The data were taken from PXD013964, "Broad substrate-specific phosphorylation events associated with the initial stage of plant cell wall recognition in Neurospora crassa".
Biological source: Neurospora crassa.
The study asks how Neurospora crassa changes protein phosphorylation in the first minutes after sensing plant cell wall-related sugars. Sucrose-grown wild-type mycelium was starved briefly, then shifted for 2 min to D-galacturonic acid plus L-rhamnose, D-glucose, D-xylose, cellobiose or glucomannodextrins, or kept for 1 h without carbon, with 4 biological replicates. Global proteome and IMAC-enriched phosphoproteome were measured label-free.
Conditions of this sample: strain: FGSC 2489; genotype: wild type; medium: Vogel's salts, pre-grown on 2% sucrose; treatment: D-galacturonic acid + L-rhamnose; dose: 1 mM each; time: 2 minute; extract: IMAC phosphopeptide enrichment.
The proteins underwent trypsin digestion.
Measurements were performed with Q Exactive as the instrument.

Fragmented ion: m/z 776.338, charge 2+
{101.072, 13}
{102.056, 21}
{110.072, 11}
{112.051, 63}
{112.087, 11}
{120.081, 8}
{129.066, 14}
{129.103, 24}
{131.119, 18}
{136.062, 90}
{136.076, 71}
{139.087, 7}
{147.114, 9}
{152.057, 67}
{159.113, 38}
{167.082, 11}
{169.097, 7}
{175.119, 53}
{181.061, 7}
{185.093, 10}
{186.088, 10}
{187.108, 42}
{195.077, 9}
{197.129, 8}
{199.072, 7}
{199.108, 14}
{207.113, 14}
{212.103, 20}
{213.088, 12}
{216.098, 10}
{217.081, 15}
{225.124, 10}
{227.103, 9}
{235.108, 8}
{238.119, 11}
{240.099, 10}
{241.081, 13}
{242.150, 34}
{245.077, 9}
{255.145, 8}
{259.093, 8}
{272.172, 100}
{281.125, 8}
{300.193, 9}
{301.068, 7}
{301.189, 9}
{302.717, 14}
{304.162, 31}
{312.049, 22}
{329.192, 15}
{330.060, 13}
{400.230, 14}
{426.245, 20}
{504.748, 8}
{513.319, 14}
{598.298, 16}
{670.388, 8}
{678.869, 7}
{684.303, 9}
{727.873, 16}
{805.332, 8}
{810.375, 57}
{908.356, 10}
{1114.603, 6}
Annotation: 101.072: immonium Q; 112.087: immonium R-NH3; 159.113: a2+; 169.097: b2-H2O+; 175.119: y1+; 187.108: b2+; 255.145: y2-NH3+; 272.172: y2+; 300.193: b3+; 426.245: y4-H3PO4+; 598.298: y6-H3PO4+; 810.375: y8-H3PO4+; 908.356: y8+
Best hit: SVLQTDPDGDAT[+79.9663]PR
Match confidence: high, 99%
Alternative assignments: n/a
Theoretical neutral mass: 1550.6614 Da; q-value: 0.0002; Organism: Neurospora crassa; Measured neutral mass: 1550.661 Da; Residues whose order the peaks leave open: S1-V2, Q4-D6, P7-T12